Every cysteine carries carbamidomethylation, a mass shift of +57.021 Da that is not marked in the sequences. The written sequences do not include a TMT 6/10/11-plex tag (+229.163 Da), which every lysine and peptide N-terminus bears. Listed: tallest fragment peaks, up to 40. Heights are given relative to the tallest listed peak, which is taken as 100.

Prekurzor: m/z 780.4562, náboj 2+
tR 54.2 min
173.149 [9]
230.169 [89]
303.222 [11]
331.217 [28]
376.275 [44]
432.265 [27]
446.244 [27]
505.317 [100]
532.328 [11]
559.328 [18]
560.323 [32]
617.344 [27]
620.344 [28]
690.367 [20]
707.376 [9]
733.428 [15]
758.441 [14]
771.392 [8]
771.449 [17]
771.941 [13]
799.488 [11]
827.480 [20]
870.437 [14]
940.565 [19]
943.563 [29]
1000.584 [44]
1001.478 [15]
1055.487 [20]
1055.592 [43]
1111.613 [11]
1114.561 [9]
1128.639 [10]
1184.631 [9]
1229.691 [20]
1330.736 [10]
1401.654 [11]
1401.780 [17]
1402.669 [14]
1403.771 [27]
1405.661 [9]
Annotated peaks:
505.32: y2
230.17: cleaved tag
1000.58: y7
376.28: y1
1055.59: b8
560.32: b3
943.56: y6
620.34: y3
331.22: b1
432.27: b2
617.34: b4
827.48: b6
1229.69: y9
940.57: b7
771.45: precursor-18^2
733.43: y4
771.94: precursor-17^2
303.22: a1
799.49: a6
532.33: a3
1111.61: y8-17
1128.64: y8
1184.63: b9
ID: TTQGPLIDEK
Certainty: firm
Mods: only the fixed ones
Elemental formula: C63[13C]8H120N14[15N]2O22
Calculated mass: 1558.8972 Da
Error: +0.4 ppm
Backbone bonds with an ion: 8 of 9
Taxon: Felis catus
Stretches of unproven order: P5-L6
Likely interfering peptide: SEIMYSDEK, 2+, precursor 780.40. Ions: b2 446.24, b3 559.33, b4 690.37, y4 707.38, y5 870.44, y6 1001.48, b7 1055.49, y7 1114.56

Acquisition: The origin of the sample is Felis catus. Cleaved with trypsin. Tandem mass spectra were obtained on Orbitrap Fusion Lumos.